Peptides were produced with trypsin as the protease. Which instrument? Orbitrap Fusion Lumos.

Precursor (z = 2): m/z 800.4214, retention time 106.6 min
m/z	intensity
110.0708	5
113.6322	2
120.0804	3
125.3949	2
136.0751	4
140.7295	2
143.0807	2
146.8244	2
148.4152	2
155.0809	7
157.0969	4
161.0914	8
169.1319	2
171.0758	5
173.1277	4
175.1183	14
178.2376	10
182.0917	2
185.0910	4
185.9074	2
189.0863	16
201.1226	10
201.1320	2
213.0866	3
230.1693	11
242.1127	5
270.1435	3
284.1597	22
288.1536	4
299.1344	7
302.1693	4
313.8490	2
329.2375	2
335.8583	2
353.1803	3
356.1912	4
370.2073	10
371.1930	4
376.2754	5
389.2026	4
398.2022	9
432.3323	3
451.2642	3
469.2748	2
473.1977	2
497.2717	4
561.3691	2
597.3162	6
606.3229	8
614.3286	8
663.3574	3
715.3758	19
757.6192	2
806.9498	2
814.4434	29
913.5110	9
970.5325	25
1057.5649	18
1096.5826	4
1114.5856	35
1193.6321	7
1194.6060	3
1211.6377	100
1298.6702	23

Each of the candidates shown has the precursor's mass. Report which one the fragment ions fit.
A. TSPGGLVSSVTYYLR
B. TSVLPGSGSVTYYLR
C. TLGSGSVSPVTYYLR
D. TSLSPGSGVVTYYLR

Answer D: TSLSPGSGVVTYYLR.

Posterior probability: 0.99
Labelled peaks: 175.1183 y1 +R | 451.2642 y3 +YL | 614.3286 y4 +Y | 715.3758 y5 +T | 814.4434 y6 +V | 913.5110 y7 +V | 970.5325 y8 +G | 1057.5649 y9 +S | 1114.5856 y10 +G | 1211.6377 y11 +P | 606.3229 y11^2 | 1298.6702 y12 +S | 189.0863 b2 +TS | 302.1693 b3 +L | 389.2026 b4 +S | 1096.5826 y10-H2O | 1193.6321 y11-H2O | 1194.6060 y11-NH3 | 597.3162 y11-H2O^2 | 171.0758 b2-H2O | 284.1597 b3-H2O | 371.1930 b4-H2O | 161.0914 a2 | 155.0809 internal PG | 157.0969 internal GV | 173.1277 internal SL-CO | 185.0910 internal SP | 201.1226 internal SL | 242.1127 internal SPG | 270.1435 internal SLS-H2O | 288.1536 internal SLS | 299.1344 internal PGSG | 398.2022 internal PGSGV | 497.2717 internal PGSGVV | 136.0751 imm(Y)